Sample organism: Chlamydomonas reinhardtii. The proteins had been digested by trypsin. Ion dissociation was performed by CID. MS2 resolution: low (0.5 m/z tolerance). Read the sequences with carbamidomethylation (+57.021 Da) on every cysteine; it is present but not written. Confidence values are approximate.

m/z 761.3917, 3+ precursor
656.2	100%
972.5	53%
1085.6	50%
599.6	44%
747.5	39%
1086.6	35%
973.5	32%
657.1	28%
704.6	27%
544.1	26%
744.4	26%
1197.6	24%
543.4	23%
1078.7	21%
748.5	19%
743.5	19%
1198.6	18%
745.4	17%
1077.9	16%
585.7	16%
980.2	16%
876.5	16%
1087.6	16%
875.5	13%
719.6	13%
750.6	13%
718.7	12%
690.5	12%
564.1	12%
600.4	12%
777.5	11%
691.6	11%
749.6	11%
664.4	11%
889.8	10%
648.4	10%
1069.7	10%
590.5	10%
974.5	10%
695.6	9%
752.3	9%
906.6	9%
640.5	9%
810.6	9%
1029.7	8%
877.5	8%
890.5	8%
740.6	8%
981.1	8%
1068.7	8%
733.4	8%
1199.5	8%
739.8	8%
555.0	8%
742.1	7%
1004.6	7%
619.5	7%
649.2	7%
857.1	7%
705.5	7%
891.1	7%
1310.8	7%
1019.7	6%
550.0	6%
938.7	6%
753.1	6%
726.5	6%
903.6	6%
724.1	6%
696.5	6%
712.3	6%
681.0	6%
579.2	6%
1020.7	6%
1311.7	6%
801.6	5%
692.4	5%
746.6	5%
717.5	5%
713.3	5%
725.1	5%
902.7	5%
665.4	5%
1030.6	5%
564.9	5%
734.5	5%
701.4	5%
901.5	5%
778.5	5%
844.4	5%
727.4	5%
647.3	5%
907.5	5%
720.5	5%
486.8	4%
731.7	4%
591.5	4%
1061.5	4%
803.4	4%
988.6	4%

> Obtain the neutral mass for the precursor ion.
Neutral mass: 2281.153 Da; formula: (m/z − 1.00728) × 3.

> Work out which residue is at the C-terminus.
The residue is lysine (K).

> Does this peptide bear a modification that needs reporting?
None to report.

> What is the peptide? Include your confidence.
VRDYFYGAPGAPLQPATMTVK - 0.99

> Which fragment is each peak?
* 543.4 = y10^2
* 564.1 = b10^2
* 590.5 = b11-H2O^2
* 599.6 = b11^2
* 656.2 = y13^2
* 695.6 = b13-H2O^2
* 704.6 = b13^2
* 747.5 = y7
* 748.5 = y7 iso1
* 801.6 = y16^2
* 844.4 = b6
* 875.5 = y8
* 901.5 = b7
* 972.5 = b8
* 973.5 = b8 iso1
* 988.6 = y9
* 1085.6 = y10
* 1086.6 = y10 iso1
* 1197.6 = b11
* 1198.6 = b11 iso1
* 1310.8 = y13
* 1311.7 = y13 iso1

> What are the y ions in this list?
y7, y8, y9, y10, y13 and y16.